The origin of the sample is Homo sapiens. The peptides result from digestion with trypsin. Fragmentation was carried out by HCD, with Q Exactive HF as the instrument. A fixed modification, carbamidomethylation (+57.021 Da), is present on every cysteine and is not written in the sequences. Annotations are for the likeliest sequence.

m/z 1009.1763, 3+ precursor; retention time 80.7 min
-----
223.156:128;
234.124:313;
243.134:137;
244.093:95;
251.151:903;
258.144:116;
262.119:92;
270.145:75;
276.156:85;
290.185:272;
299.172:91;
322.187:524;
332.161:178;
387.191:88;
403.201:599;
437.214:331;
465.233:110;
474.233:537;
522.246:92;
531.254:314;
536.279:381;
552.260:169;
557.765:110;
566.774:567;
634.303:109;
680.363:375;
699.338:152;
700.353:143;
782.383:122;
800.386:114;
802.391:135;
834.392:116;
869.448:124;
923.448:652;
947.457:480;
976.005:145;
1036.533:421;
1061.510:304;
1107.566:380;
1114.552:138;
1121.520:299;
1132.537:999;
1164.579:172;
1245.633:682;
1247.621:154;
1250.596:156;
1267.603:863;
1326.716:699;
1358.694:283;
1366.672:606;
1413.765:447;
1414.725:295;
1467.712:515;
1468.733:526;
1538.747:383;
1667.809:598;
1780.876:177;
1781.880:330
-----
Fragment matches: 276.156 y2, 552.260 y4, 680.363 y5, 923.448 y7, 1036.533 y8, 1107.566 y9, 1267.603 y10, 634.303 y10²⁺, 1366.672 y11, 1467.712 y12, 1538.747 y13, 1667.809 y14, 834.392 y14²⁺, 1780.876 y15, 251.151 b2, 322.187 b3, 437.214 b4, 536.279 b5, 699.338 b6, 800.386 b7, 947.457 b8, 474.233 b8²⁺, 1061.510 b9, 531.254 b9²⁺, 1132.537 b10, 566.774 b10²⁺, 1245.633 b11, 1358.694 b12, 258.144 y2-H2O, 387.191 y3-H2O, 1250.596 y10-NH3, 782.383 b7-H2O, 465.233 b8-H2O²⁺, 522.246 b9-H2O²⁺, 1114.552 b10-H2O, 557.765 b10-H2O²⁺, 1164.579 b21-H2O²⁺, 223.156 a2, 234.124 int. FN-CO, 243.134 int. IE, 244.093 int. NE, 262.119 int. FN, 299.172 int. NAL, 1781.880 y15+i
Leading candidate: LHADVYTFNALIEATVCAINEKFEEK
Confidence in the match: 99%
Mods: only the fixed ones
Mass error: +5.5 ppm
Intensity explained: 78%
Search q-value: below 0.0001
Source protein: Small ribosomal subunit protein mS39 (PTCD3, Q96EY7)
Protein positions: 287-312
Taxon: Homo sapiens